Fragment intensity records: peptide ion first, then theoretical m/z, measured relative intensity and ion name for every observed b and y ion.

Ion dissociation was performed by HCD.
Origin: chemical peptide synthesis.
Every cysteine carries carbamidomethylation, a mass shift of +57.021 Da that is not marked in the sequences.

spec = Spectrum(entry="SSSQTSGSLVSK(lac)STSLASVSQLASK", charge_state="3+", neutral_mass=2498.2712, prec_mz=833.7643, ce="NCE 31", peaks=[(147.1128, 81, "y1"), (175.0713, 32, "b2"), (234.1448, 53, "y2"), (305.1819, 14, "y3"), (317.1819, 37, "y6++"), (390.1619, 13, "b4"), (418.2660, 34, "y4"), (491.2096, 15, "b5"), (546.3246, 26, "y5"), (578.2416, 4, "b6"), (611.3015, 8, "b12++"), (633.3566, 64, "y6"), (635.2631, 15, "b7"), (654.8175, 2, "b13++"), (705.3414, 2, "b14++"), (722.2952, 17, "b8"), (732.4250, 20, "y7"), (739.9067, 2, "y14++"), (805.3994, 12, "b16++"), (819.4570, 74, "y8"), (835.3792, 19, "b9"), (889.4989, 2, "y17++"), (890.4942, 100, "y9"), (934.4476, 38, "b10"), (1003.5782, 28, "y10"), (1021.4796, 15, "b11"), (1041.5134, 6, "b21++"), (1090.6102, 40, "y11"), (1119.5948, 2, "y22++"), (1191.6580, 26, "y12"), (1278.6899, 16, "y13"), (1308.6278, 6, "b13"), (1409.6754, 5, "b14"), (1478.8060, 2, "y14"), (1565.8381, 3, "y15"), (1664.9065, 3, "y16")])

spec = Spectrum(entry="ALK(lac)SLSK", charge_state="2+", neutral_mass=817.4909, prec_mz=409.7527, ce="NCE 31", peaks=[(147.1128, 57, "y1"), (185.1284, 18, "b2"), (234.1448, 67, "y2"), (317.6921, 5, "y5++"), (347.2289, 9, "y3"), (374.2342, 18, "y6++"), (385.2445, 6, "b3"), (434.2609, 34, "y4"), (472.2766, 5, "b4"), (585.3607, 1, "b5"), (634.3770, 100, "y5"), (747.4611, 19, "y6")])

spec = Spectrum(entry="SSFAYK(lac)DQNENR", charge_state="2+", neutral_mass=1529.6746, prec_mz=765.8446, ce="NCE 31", peaks=[(175.0713, 11, "b2"), (175.1190, 29, "y1"), (289.1619, 21, "y2"), (322.1397, 48, "b3"), (393.1768, 32, "b4"), (418.2045, 13, "y3"), (488.2281, 12, "y7++"), (532.2474, 30, "y4"), (556.2402, 4, "b5"), (557.2460, 1, "b9++"), (569.7598, 6, "y8++"), (660.3060, 52, "y5"), (722.3286, 3, "y11++"), (756.3563, 4, "b6"), (775.3329, 100, "y6"), (871.3832, 2, "b7"), (975.4490, 97, "y7"), (1138.5123, 84, "y8"), (1209.5494, 53, "y9"), (1242.5273, 2, "b10"), (1356.6179, 7, "y10")])

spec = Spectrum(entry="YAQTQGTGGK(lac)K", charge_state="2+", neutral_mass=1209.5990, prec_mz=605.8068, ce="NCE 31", peaks=[(147.1128, 28, "y1"), (235.1077, 31, "b2"), (347.2289, 12, "y2"), (363.1663, 27, "b3"), (404.2504, 9, "y3"), (424.7272, 2, "y8++"), (461.2718, 39, "y4"), (464.2140, 5, "b4"), (488.7565, 1, "y9++"), (524.2751, 8, "y10++"), (532.7540, 11, "b10++"), (562.3195, 59, "y5"), (592.2725, 36, "b5"), (619.3409, 67, "y6"), (649.2940, 2, "b6"), (747.3995, 13, "y7"), (807.3632, 3, "b8"), (848.4472, 100, "y8"), (864.3846, 2, "b9"), (976.5058, 14, "y9"), (1047.5430, 15, "y10")])

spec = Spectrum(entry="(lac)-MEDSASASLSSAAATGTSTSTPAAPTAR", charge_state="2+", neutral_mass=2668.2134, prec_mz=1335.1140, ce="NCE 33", peaks=[(175.1190, 11, "y1"), (444.2565, 85, "y4"), (515.2936, 26, "y5"), (586.3307, 8, "y6"), (683.3835, 100, "y7"), (784.4312, 20, "y8"), (871.4632, 17, "y9"), (972.5109, 11, "y10"), (1059.5430, 19, "y11"), (1160.5906, 15, "y12"), (1217.6121, 54, "y13"), (1318.6598, 47, "y14"), (1389.6969, 49, "y15"), (1460.7340, 46, "y16"), (1531.7711, 16, "y17"), (1618.8031, 12, "y18"), (1705.8351, 33, "y19"), (1818.9192, 6, "y20"), (1905.9512, 10, "y21")])